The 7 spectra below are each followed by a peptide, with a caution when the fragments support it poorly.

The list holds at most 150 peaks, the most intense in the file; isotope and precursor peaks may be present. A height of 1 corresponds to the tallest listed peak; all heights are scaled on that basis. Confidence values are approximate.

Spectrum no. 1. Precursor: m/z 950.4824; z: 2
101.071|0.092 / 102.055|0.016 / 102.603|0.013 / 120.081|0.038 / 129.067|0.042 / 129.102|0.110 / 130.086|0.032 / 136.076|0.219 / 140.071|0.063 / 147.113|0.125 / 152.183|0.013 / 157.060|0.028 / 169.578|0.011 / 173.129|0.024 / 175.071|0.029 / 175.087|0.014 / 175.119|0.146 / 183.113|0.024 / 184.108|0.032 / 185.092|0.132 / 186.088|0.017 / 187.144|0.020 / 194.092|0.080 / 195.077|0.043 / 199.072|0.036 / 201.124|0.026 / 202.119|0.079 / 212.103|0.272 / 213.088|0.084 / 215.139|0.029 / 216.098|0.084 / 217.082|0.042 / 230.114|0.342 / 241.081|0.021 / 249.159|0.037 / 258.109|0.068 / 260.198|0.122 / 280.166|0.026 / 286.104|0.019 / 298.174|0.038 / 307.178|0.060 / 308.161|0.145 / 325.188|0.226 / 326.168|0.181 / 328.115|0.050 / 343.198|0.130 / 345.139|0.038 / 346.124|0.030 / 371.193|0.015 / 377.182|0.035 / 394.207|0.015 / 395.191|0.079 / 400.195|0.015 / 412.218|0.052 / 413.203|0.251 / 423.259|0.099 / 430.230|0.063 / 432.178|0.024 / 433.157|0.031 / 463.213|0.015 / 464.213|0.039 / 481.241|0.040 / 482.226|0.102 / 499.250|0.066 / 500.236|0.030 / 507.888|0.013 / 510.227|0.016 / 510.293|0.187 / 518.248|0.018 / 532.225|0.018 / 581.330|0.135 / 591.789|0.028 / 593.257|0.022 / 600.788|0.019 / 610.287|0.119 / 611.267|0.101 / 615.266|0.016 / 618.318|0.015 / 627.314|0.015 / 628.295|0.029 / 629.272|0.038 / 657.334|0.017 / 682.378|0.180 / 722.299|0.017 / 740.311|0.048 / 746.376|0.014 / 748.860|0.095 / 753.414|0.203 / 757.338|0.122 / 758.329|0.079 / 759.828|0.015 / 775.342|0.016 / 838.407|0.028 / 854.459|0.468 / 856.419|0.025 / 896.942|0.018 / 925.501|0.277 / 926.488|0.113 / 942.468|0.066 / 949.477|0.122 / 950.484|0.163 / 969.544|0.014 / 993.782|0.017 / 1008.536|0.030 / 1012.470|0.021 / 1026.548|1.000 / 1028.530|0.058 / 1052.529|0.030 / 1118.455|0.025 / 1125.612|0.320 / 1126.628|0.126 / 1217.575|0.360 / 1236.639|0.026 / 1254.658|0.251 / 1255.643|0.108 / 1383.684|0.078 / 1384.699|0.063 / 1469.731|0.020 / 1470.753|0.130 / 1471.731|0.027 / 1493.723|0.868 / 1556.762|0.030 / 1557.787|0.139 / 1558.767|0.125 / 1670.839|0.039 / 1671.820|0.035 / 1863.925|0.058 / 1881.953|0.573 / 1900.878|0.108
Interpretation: QTLSSQ(deam)EVTATATASYLK
Estimated probability: 99%
Peak labels:
ion	m/z
y(10)+	1026.548
y(8)+	854.459
b(2)+	230.114
y(11)+	1125.612
y(9)+	925.501
b(2)-H2O+	212.103
y(12)+	1254.658
b(4)-NH3+	413.203
b(3)-H2O+	325.188
Imm-Y	136.076
y(7)+	753.414
y(4)+	510.293
b(3)-NH3+	326.168
y(6)+	682.378
prec++	950.484
y(5)+	581.330
b(3)+	343.198
y(1)+	147.113
y(2)+	260.198
b(7)-H2O+	757.338
y(1)-H2O+	129.102
y(3)+	423.259
a(1)+	101.071
b(2)-NH3+	213.088
a(2)+	202.119
b(7)-NH3+	758.329
b(5)-H2O+	499.250
b(4)+	430.230
b(4)-H2O+	412.218
internal SQ(deam)E-H2O	328.115
internal SQ(deam)	217.082
y(16)+	1670.839
internal SQ(deam)-H2O	199.072
y(1)-NH3+	130.086
internal SSQ(deam)E	433.157
internal SQ(deam)E	346.124
y(10)-H2O+	1008.536
b(5)-NH3+	500.236
b(6)-H2O+	628.295
internal TL	215.139
internal SS	175.071
internal SS-H2O	157.060
internal LS	201.124
y(12)-H2O+	1236.639
internal LS-H2O	183.113
internal LS-CO	173.129
internal TL-CO	187.144
b(7)+	775.342
Imm-E	102.055

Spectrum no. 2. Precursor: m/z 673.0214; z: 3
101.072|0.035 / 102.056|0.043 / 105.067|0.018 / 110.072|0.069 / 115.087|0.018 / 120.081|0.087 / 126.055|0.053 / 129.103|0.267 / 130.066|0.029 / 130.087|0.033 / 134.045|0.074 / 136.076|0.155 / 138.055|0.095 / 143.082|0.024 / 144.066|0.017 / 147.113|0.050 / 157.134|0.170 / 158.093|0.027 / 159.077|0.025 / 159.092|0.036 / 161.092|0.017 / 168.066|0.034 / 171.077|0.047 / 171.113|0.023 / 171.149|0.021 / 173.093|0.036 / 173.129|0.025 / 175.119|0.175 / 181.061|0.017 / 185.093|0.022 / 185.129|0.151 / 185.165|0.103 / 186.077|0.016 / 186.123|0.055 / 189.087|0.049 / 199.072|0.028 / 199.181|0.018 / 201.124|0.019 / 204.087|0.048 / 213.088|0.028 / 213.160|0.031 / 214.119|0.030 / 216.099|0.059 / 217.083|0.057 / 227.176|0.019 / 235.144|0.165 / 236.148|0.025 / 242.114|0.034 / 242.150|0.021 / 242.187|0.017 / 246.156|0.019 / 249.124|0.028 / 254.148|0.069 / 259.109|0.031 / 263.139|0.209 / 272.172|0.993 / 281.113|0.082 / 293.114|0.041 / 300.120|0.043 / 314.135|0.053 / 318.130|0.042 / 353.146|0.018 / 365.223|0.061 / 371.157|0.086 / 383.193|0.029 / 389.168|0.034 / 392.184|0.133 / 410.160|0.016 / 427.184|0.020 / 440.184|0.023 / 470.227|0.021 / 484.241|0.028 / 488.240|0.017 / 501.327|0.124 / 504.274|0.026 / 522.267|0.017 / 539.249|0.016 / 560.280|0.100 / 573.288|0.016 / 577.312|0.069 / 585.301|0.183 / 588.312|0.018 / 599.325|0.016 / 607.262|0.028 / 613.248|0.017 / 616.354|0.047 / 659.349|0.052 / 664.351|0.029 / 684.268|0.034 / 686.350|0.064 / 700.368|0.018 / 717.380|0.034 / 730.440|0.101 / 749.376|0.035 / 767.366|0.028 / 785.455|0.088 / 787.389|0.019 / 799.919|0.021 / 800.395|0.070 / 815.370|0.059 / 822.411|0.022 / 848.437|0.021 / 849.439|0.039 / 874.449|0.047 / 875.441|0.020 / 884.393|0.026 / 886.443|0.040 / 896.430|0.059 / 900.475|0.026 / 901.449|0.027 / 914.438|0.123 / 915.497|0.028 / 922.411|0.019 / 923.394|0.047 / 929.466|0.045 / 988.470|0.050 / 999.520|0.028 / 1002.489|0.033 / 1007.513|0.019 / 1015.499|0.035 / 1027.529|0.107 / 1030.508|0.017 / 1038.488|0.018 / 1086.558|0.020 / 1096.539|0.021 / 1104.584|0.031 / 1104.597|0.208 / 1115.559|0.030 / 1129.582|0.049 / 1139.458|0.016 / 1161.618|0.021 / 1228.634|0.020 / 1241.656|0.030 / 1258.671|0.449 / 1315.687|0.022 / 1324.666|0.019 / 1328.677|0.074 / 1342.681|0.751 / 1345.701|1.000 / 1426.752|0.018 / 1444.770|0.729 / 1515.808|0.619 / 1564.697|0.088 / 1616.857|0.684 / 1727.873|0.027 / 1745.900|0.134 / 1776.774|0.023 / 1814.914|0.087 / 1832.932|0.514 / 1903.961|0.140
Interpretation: LASETAVSPSASAMAIGR(me)GAR
Estimated probability: 65%
Peak labels:
ion	m/z
y(14)+	1345.701
y(15)+	1444.770
y(17)+	1616.857
y(16)+	1515.808
y(19)+	1832.932
y(13)+	1258.671
y(1)+	175.119
a(2)+	157.134
b(2)+	185.129
y(20)+	1903.961
y(18)+	1745.900
y(19)-H2O+	1814.914
y(14)-NH3+	1328.677
b(3)-H2O+	254.148
internal SE	217.083
internal SE-CO	189.087
internal SET-H2O	300.120
Imm-E	102.056
internal SET	318.130
b(18)-NH3++	849.439
internal TA	173.093
internal ASET	389.168
b(4)-H2O+	383.193
y(14)-H2O++	664.351
b(5)-H2O+	484.241
internal SE-H2O	199.072
y(1)-NH3+	158.093
internal AS	159.077
internal AV	171.113
internal SP	185.093
y(17)-H2O++	799.919
y(12)+	1161.618
internal AIG	242.150
y(2)+	246.156
y(15)-H2O+	1426.752
b(6)+	573.288

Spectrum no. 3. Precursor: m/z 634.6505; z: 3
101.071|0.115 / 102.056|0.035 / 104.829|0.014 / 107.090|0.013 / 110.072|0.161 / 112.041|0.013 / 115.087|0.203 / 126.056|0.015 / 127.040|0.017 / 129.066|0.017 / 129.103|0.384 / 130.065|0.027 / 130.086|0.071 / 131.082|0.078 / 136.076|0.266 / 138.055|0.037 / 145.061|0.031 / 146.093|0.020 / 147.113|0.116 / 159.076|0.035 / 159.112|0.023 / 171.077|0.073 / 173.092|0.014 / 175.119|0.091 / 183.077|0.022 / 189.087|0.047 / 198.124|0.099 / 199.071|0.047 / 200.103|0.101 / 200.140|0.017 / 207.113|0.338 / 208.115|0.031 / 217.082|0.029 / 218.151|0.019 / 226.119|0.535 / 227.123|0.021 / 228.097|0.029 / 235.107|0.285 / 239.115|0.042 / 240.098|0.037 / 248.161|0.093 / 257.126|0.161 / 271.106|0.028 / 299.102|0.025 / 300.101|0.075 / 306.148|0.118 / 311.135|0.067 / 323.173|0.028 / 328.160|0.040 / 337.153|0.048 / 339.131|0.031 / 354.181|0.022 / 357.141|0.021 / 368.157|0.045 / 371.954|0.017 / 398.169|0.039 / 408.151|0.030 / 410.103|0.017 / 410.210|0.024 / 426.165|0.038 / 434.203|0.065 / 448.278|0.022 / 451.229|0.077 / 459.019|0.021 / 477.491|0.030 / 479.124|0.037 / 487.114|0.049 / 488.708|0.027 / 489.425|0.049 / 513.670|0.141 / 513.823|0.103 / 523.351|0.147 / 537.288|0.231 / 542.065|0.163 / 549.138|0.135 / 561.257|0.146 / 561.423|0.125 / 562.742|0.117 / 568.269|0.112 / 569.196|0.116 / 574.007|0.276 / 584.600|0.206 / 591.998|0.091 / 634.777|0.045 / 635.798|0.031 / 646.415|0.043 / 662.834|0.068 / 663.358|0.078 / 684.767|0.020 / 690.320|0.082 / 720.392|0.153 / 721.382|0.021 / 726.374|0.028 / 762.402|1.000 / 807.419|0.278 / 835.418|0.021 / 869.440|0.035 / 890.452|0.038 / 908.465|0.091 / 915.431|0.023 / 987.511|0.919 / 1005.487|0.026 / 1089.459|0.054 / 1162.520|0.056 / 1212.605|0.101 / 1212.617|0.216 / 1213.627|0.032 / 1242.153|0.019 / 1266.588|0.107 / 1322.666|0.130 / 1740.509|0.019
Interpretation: AYAQQQPQPQPQPHQR
Estimated probability: 99%
Peak labels:
ion	m/z
y(6)+	762.402
y(8)+	987.511
a(2)+	207.113
b(2)+	235.107
Imm-Y	136.076
y(4)+	537.288
y(10)+	1212.617
Imm-H	110.072
b(3)+	306.148
Imm-Q	101.071
y(1)+	175.119
b(6)+	690.320
internal QPQP	451.229
b(4)+	434.203
internal AQQ	328.160
y(7)+	890.452
y(10)+ 13C	1213.627
a(2)+ 13C	208.115
internal PQP	323.173
b(8)+	915.431

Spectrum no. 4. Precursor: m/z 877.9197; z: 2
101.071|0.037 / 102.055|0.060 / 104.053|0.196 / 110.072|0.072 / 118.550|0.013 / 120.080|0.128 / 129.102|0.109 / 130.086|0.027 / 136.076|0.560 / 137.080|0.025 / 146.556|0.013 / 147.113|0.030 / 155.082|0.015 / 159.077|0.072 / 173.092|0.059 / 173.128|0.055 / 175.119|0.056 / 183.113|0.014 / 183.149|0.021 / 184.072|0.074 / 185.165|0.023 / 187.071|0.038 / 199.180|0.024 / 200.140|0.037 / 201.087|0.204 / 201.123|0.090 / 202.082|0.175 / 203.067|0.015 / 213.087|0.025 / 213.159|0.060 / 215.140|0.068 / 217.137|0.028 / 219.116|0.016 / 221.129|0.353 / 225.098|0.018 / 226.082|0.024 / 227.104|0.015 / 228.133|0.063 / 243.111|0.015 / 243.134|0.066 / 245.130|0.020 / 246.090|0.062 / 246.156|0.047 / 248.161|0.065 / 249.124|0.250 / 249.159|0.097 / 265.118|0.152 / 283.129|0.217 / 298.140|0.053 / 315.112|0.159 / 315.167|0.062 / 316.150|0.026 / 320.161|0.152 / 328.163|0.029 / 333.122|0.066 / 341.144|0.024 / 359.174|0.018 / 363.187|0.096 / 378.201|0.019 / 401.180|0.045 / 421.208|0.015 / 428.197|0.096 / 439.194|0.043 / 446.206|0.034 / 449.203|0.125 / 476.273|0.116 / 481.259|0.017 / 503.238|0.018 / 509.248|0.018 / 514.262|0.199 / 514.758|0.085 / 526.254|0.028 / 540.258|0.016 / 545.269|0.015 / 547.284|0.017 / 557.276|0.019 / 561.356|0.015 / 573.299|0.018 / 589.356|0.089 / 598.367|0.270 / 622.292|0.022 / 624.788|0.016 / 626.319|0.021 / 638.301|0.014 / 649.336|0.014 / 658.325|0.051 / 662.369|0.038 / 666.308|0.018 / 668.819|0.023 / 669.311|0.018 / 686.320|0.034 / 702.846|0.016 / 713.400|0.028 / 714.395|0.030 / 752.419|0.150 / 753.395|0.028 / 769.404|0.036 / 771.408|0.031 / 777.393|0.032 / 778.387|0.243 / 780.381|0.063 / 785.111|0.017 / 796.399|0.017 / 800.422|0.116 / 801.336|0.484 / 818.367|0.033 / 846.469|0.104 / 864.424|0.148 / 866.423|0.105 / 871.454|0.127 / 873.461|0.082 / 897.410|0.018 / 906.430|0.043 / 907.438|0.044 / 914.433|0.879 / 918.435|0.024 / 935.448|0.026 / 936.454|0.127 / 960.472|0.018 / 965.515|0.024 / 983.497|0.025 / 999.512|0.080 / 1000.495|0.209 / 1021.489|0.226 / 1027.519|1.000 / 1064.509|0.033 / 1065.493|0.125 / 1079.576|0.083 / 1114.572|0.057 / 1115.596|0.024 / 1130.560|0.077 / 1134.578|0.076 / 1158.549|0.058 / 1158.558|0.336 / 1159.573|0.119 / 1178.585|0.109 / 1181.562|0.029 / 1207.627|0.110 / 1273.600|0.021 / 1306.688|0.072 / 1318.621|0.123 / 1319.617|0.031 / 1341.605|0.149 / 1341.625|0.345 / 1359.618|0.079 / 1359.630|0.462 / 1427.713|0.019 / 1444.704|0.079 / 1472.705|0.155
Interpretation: RAQNSEDILMNSLYT
Estimated probability: 99%
Peak labels:
ion	m/z
b(9)+	1027.519
b(8)+	914.433
Imm-Y	136.076
b(12)+	1359.630
b(12)-H2O+	1341.625
b(10)+	1158.558
y(2)+	283.129
b(9)++	514.262
Imm-M	104.053
internal NS	202.082
internal MNS-H2O	315.112
b(13)+	1472.705
y(2)-H2O+	265.118
b(8)-NH3++	449.203
internal SL	201.123
a(10)+	1130.560
internal NS-H2O	184.072
internal MNS	333.122
internal NSL	315.167
internal MN	246.090
y(1)-H2O+	102.055
internal SL-CO	173.128
a(6)+	658.325
b(7)++	401.180
Imm-Q	101.071
b(6)+	686.320
internal LMNS	446.206
internal LM-CO	217.137
Imm-Y 13C	137.080
internal LM	245.130
y(3)-H2O+	378.201
b(5)+	557.276
b(8)-NH3+	897.410
internal LMN	359.174
b(5)-NH3+	540.258
internal QN	243.111
internal SL-H2O	183.113

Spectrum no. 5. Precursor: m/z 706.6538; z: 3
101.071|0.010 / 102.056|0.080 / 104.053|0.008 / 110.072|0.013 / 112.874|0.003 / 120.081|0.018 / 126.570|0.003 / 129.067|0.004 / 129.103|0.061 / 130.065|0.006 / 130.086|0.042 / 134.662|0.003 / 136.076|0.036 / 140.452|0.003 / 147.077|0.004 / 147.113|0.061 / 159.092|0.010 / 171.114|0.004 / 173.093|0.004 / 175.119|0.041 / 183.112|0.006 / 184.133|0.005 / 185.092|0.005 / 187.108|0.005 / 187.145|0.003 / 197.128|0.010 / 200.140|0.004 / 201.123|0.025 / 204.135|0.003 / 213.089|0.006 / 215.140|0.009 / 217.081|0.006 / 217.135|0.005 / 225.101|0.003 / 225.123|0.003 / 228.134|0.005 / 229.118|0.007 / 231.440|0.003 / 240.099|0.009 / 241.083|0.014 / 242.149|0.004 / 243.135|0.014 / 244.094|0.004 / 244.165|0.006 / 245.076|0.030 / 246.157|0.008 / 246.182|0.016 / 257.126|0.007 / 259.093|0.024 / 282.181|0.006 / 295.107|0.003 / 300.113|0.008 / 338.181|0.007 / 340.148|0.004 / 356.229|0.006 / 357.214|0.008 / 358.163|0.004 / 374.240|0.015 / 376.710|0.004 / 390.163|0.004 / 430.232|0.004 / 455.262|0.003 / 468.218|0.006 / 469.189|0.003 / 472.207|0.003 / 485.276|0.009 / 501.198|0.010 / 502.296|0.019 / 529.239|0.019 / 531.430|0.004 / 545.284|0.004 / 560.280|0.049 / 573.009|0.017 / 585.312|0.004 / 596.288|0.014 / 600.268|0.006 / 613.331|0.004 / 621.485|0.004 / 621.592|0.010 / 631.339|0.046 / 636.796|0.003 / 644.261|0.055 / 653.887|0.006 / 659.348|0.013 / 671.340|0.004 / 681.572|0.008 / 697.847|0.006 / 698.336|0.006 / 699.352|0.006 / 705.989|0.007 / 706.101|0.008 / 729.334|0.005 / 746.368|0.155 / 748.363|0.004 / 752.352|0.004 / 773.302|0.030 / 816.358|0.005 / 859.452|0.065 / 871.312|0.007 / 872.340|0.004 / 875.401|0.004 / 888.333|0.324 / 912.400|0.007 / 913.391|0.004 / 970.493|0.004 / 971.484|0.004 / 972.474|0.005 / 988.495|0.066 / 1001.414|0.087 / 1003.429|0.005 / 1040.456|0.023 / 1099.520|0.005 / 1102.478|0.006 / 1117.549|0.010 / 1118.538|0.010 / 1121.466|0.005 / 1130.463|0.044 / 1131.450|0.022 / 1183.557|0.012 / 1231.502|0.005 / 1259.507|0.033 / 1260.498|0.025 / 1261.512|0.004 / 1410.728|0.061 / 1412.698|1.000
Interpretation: RNEEN(deam)EDLEELDEQQVK
Estimated probability: 95%
Peak labels:
ion	m/z
b(7)+	888.333
y(6)+	746.368
b(8)+	1001.414
Imm-E	102.056
y(8)+	988.495
y(7)+	859.452
y(1)+	147.113
y(1)-H2O+	129.103
b(5)+	644.261
y(5)+	631.339
b(9)+	1130.463
y(1)-NH3+	130.086
b(10)+	1259.507
internal EN(deam)	245.076
b(6)+	773.302
internal DL-CO	201.123
internal EE	259.093
y(4)+	502.296
b(4)+	529.239
y(2)+	246.182
y(3)+	374.240
internal EE-H2O	241.083
y(4)-NH3++	243.135
Imm-Q	101.071
internal DEQQ	501.198
y(9)+	1117.549
y(4)-NH3+	485.276
y(3)-NH3+	357.214
internal QQ	257.126
internal DL	229.118
b(7)-NH3+	871.312
internal EN(deam)-CO	217.081
y(3)-H2O+	356.229
y(6)-NH3+	729.334
internal QV	228.134
y(9)-H2O+	1099.520
a(10)+	1231.502
y(8)-NH3+	971.484
y(8)-H2O+	970.493
y(5)-H2O+	613.331
internal QV-CO	200.140
internal EDL	358.163
internal NE	244.094
y(7)++	430.232
internal EDL-H2O	340.148

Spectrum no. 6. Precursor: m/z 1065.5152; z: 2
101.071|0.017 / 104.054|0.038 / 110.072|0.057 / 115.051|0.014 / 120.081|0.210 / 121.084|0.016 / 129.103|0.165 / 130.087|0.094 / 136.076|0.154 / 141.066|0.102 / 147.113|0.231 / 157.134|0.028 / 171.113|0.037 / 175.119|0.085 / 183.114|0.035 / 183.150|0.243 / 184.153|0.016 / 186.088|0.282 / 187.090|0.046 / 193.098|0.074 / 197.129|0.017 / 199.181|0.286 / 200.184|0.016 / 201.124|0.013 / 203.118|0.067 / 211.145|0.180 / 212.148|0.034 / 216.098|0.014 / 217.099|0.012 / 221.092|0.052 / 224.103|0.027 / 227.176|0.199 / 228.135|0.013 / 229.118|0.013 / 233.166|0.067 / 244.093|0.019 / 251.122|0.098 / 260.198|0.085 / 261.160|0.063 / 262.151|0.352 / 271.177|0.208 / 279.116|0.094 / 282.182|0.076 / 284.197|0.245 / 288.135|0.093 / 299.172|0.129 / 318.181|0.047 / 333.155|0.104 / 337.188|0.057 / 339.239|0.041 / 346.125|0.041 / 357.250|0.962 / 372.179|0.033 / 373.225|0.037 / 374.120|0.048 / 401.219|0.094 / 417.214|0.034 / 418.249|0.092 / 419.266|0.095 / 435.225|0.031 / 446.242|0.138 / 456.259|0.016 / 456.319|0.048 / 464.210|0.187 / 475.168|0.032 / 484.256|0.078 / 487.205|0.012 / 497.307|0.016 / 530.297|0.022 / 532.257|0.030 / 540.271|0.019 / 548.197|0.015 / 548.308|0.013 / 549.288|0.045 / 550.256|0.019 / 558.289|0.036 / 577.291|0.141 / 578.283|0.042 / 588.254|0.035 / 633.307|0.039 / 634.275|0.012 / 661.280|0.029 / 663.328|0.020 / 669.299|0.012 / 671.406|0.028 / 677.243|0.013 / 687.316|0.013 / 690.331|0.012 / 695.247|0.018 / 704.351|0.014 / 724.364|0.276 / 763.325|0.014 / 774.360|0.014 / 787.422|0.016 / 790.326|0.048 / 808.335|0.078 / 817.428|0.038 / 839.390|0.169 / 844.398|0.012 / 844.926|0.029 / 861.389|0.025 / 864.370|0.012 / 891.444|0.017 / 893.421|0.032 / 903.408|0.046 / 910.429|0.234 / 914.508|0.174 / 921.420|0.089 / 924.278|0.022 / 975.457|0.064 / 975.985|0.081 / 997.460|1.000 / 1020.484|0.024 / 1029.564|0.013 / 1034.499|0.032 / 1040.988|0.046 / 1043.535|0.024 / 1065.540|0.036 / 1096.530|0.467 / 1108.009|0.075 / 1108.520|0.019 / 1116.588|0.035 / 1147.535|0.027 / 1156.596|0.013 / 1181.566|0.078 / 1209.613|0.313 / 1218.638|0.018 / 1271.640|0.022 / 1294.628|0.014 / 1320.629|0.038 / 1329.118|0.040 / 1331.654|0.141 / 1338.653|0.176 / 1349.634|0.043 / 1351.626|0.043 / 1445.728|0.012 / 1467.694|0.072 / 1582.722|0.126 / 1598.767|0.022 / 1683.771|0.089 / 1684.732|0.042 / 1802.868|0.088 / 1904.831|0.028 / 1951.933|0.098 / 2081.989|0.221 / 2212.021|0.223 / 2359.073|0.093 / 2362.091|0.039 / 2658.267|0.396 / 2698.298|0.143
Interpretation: ILGYTDEELVSADFISDSR
Estimated probability: 99%
Peak labels:
ion	m/z
y(9)+	997.460
y(10)+	1096.530
y(2)+	262.151
y(11)+	1209.613
a(2)+	199.181
y(6)+	724.364
b(3)+	284.197
y(8)+	910.429
Imm-F	120.081
b(2)+	227.176
y(4)+	464.210
y(12)+	1338.653
y(7)+	839.390
Imm-Y	136.076
y(5)+	577.291
y(14)+	1582.722
y(15)+	1683.771
b(8)+	921.420
y(1)+	175.119
internal GY-CO	193.098
y(13)+	1467.694
internal FI-CO	233.166
internal FI	261.160
internal GY	221.092
internal DEE	374.120
b(8)-H2O+	903.408
internal TDE	346.125
internal LG	171.113
internal IS-H2O	183.114
internal EEL	372.179
a(8)+	893.421
b(9)+	1034.499
internal TDEE	475.168
internal LGYT	435.225
b(5)-H2O+	530.297
b(6)+	663.328
a(2)+ 13C	200.184
Imm-F 13C	121.084
b(7)-H2O+	774.360
b(5)+	548.308
internal IS	201.124
internal DEEL	487.205

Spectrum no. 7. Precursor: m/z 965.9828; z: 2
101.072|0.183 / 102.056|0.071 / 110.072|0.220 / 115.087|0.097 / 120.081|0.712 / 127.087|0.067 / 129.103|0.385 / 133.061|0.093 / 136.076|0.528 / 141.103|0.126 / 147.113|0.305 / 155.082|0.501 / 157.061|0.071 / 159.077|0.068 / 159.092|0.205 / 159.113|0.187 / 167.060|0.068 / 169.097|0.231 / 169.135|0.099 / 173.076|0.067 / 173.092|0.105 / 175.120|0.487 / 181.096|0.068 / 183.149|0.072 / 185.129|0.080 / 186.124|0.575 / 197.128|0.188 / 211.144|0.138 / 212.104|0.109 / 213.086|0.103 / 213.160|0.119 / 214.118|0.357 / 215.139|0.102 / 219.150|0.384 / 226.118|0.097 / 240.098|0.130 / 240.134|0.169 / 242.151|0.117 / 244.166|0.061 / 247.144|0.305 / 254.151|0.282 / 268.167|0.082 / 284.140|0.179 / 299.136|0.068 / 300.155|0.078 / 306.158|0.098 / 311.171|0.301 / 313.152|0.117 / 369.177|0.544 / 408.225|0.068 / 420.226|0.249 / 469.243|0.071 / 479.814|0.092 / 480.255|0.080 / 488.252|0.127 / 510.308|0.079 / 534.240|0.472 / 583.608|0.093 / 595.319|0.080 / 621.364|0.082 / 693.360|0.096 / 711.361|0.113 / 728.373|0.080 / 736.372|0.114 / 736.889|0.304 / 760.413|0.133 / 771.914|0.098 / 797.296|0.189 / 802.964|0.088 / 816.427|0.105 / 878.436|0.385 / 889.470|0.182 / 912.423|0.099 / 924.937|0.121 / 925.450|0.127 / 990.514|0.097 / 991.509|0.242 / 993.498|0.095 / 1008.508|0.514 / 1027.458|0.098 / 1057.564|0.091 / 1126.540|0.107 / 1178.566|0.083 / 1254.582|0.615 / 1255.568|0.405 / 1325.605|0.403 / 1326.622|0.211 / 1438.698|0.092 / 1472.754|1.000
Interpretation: FVTGSLAGAVDMFDVC(cam)LK via the M+1 peak
Estimated probability: 90%
Peak labels:
ion	m/z
Imm-F	120.081
y(11)+	1254.582
y(12)+	1325.605
y(1)-H2O+	129.103
a(2)+	219.150
y(1)+	147.113
b(2)+	247.144
y(3)+	420.226
y(9)+	1126.540
y(7)+	912.423
y(8)+	1027.458
y(13)+	1438.698

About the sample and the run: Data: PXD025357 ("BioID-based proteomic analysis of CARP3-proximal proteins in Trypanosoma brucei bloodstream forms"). Sample: Trypanosoma brucei. The protease used was trypsin. MS instrument: Q Exactive. Where isotope peaks gave a fragment's charge, it was converted to its singly charged m/z.